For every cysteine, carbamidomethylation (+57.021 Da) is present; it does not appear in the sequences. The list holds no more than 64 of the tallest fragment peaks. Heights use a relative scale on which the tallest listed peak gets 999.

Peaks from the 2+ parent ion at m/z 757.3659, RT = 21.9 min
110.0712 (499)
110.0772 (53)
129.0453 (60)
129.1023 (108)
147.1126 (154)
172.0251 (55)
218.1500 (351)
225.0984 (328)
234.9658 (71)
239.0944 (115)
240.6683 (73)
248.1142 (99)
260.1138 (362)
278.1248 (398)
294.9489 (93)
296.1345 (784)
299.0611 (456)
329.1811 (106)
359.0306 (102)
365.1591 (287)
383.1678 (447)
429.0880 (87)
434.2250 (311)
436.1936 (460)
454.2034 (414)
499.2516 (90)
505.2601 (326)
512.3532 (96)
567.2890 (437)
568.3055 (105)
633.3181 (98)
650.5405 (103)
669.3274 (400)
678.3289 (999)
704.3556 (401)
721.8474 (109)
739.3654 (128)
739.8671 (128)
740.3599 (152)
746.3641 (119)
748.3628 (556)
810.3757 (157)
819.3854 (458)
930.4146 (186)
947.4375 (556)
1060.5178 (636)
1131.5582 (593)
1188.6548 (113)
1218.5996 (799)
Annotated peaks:
- y1 +K, 147.1126
- y2 +A, 218.1500
- y4 +SE, 434.2250
- y5 +A, 505.2601
- y6 +Q, 633.3181
- y7 +A, 704.3556
- y8 +D, 819.3854
- y9 +Q, 947.4375
- y10 +L, 1060.5178
- y11 +A, 1131.5582
- y12 +S, 1218.5996
- y13++ +H, 678.3289
- y14++ +S, 721.8474
- b3 +ASH, 296.1345
- b4 +S, 383.1678
- b5 +A, 454.2034
- b6 +L, 567.2890
- b8 +QD, 810.3757
- y1-H2O, 129.1023
- y3-H2O, 329.1811
- y9-NH3, 930.4146
- y13-H2O++, 669.3274
- b3-H2O, 278.1248
- b4-H2O, 365.1591
- b5-H2O, 436.1936
- p-H2O++, 748.3628
- internal-SH, 225.0984
- imm(H), 110.0712
Best candidate: ASHSALQDAQASEAK (confidence 99%)
Mods: none | Molecular formula: C61H100N20O25 | Calculated mass: 1512.7168 Da | Bond coverage: 13 of 14 | Taxon: Homo sapiens

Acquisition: The sample was taken from Homo sapiens. Dissociation method: HCD.